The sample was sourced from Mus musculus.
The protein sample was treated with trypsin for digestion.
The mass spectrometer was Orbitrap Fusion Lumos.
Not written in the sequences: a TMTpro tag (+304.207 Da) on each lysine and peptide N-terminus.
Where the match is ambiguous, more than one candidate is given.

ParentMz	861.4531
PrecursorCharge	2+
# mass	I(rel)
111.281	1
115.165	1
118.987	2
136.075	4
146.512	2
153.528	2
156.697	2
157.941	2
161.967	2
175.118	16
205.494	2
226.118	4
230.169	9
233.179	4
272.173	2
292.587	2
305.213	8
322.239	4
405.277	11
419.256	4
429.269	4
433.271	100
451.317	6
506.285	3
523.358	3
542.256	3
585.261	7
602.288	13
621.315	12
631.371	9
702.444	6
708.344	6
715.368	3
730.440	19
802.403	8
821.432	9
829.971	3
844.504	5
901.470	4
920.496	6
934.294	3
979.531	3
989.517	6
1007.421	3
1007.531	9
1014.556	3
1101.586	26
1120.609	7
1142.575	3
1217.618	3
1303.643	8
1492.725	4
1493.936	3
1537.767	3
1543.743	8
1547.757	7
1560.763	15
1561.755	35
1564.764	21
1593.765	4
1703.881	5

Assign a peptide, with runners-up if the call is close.
NSDSIVSLPQSDR (confidence 99%)

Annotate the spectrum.
175.118 is y1, 602.288 is y5, 715.368 is y6, 802.403 is y7, 901.470 is y8, 1014.556 is y9, 1101.586 is y10, 1303.643 is y12, 419.256 is b1, 506.285 is b2, 621.315 is b3, 708.344 is b4, 821.432 is b5, 920.496 is b6, 1007.531 is b7, 1120.609 is b8, 585.261 is y5-NH3, 989.517 is b7-H2O, 979.531 is a7, 305.213 is whole tag

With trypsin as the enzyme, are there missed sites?
Missed cleavages: none.

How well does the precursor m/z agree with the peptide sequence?
Computed m/z 861.4531, giving 0.0 ppm error.

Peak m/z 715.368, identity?
The signal at m/z 715.368 is annotated y6: the last 6 residues (LPQSDR), charge 1+.

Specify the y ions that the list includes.
y1, y5, y6, y7, y8, y9, y10 and y12.